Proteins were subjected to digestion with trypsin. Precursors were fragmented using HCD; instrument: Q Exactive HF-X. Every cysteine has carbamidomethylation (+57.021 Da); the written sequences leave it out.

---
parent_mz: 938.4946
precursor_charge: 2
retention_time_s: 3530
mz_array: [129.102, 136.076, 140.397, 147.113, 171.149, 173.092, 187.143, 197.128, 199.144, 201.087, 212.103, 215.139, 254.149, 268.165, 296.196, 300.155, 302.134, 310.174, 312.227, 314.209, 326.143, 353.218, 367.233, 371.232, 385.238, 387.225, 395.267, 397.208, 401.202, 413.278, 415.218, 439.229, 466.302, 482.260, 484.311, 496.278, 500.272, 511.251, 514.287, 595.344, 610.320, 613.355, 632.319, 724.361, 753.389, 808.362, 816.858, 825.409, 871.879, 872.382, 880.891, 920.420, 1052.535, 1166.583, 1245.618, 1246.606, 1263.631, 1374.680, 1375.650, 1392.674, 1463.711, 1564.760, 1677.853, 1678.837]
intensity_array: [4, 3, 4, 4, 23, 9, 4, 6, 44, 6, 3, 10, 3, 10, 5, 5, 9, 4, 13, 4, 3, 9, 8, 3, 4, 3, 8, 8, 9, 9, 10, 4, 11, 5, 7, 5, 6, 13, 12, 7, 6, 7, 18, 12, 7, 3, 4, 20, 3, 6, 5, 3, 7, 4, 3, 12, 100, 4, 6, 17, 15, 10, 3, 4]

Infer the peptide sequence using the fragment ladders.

Taking the precursor at m/z 938.4946 with its charge of 2+, we get a neutral mass of 1874.975 Da.

The y-ion series, read from the C-terminus, with a start of 19.018 (water plus a proton):
y1 147.113: +128.095 = K
y2 310.174: +163.061 = Y
y3 397.208: +87.034 = S
y4 511.251: +114.043 = N
y5 610.320: +99.069 = V
y6 724.361: +114.041 = N
y7 825.409: +101.048 = T
y9 1052.535: +227.126 = a gap that could be A + R, or L/I + N, or Q + V
y10 1166.583: +114.048 = N
y11 1263.631: +97.048 = P
y12 1392.674: +129.043 = E
y13 1463.711: +71.037 = A
y14 1564.760: +101.049 = T
y15 1677.853: +113.093 = L/I
Last y ion to MH+: 198.13 = a gap consistent with V + V

b series read N-terminus first; origin at a proton (1.007):
b2 199.144: +198.137 = a gap consistent with V + V
b3 312.227: +113.083 = L/I
b4 413.278: +101.051 = T
b5 484.311: +71.033 = A
b6 613.355: +129.044 = E

Partial sequence: [198.137 Da]LTAEPN[227.126 Da]TNVNSYK. Leu and Ile weigh the same, so both are written L.

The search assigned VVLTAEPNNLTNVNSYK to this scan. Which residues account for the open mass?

198.137 Da is VV, whose residues add up to 198.137.
227.126 Da is NL, whose residues add up to 227.127.
Whole peptide: calculated 1874.974 Da, measured 1874.975.

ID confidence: confident, 99%
Interpreted peaks:
129.102,y1-H2O
136.076,Imm-Y
147.113,y1
171.149,a2
173.092,TA internal
187.143,LT-CO internal
197.128,LT-H2O internal
199.144,b2
201.087,AE internal
212.103,PN internal
215.139,LT internal
296.196,VLT-H2O internal
302.134,TAE internal
310.174,y2
312.227,b3
314.209,VLT internal
326.143,PNN internal
395.267,b4-H2O
397.208,y3
413.278,b4
415.218,LTAE internal
439.229,PNNL internal
466.302,b5-H2O
484.311,b5
511.251,y4
595.344,b6-H2O
610.320,y5
613.355,b6
632.319,y11^2+
724.361,y6
825.409,y7
1052.535,y9
1166.583,y10
1245.618,y11-H2O
1246.606,y11-NH3
1263.631,y11
1375.650,y12-NH3
1392.674,y12
1463.711,y13
1564.760,y14
1677.853,y15